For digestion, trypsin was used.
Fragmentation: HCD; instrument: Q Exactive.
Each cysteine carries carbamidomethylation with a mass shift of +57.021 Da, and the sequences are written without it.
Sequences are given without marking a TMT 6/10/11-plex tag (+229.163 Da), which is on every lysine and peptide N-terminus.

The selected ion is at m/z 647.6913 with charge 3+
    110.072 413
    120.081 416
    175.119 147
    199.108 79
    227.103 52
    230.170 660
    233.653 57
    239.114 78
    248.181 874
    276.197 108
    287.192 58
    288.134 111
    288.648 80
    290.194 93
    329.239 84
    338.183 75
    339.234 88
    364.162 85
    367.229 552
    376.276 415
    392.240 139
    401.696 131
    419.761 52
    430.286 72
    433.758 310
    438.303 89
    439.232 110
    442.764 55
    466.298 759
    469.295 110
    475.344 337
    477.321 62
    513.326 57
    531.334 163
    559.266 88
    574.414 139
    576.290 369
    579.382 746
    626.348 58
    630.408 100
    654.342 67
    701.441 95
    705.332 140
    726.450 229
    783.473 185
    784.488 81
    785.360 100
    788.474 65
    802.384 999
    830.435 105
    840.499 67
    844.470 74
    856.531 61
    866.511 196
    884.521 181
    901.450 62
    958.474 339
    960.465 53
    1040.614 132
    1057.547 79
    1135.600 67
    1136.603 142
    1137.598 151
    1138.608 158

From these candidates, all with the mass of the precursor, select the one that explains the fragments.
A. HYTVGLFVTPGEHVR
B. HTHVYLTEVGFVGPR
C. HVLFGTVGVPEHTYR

Selected: C, HVLFGTVGVPEHTYR.

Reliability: 0.99
Peak annotations: 110.07: immonium H; 120.08: immonium F; 175.12: y1; 199.11: int(PE-CO); 227.10: int(PE); 230.17: tag ion; 233.65: b2^2; 239.11: int(HT); 288.65: y4^2; 290.19: b3^2; 338.18: y2; 339.23: a1; 364.16: int(PEH); 367.23: b1; 392.24: b5^2; 401.70: y6^2; 433.76: b6-H2O^2; 438.30: a2; 439.23: y3; 442.76: b6^2; 466.30: b2; 559.27: y4-NH3; 576.29: y4; 579.38: b3; 705.33: y5; 726.45: b4; 783.47: b5; 785.36: y6-NH3; 802.38: y6; 866.51: b6-H2O; 884.52: b6; 901.45: y7; 958.47: y8; 1040.61: b8; 1057.55: y9